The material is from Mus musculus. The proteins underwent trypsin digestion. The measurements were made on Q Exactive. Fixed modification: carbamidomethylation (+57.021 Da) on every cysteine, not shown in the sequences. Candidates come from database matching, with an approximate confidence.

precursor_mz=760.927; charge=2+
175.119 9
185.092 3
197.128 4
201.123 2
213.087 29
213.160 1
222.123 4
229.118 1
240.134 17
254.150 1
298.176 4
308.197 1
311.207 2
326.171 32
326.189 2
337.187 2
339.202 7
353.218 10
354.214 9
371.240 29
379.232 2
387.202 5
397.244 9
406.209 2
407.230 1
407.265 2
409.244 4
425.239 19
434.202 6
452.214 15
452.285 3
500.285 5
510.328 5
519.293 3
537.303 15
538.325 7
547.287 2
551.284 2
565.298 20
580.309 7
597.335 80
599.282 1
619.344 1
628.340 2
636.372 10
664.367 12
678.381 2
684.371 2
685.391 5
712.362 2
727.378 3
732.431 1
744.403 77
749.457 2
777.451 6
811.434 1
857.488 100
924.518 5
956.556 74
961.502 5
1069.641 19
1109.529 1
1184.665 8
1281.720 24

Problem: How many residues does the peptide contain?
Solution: It contains 13 residues.

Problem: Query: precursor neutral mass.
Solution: Take the m/z, subtract 1.00728, multiply what remains by 2, and you get 1519.839 Da.

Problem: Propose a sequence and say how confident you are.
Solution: [Gln->pyro-Glu]-QKPDIVLFPEPVR (0.99)

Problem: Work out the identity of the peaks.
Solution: 175.119 = y1; 185.092 = internal PD-CO; 197.128 = internal PV; 201.123 = internal DI-CO; 213.087 = internal PD; 213.160 = internal IV; 222.123 = b2-H2O; 229.118 = internal DI; 240.134 = b2; 326.171 = internal PDI; 337.187 = b3; 354.214 = y3-NH3; 371.240 = y3; 425.239 = internal PDIV; 434.202 = b4-H2O; 452.214 = b4; 500.285 = y4; 537.303 = a5; 538.325 = internal PDIVL; 547.287 = b5-H2O; 565.298 = b5; 580.309 = y5-NH3; 597.335 = y5; 636.372 = a6; 664.367 = b6; 685.391 = internal PDIVLF; 727.378 = y6-NH3; 744.403 = y6; 749.457 = a7; 777.451 = b7; 857.488 = y7; 924.518 = b8; 956.556 = y8; 1069.641 = y9; 1184.665 = y10; 1281.720 = y11

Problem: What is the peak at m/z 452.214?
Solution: For m/z 452.214, the assignment is b4: the first 4 residues (QKPD), charge 1+.

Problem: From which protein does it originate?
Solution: Titin (Ttn, A2ASS6), residues 1845 to 1857.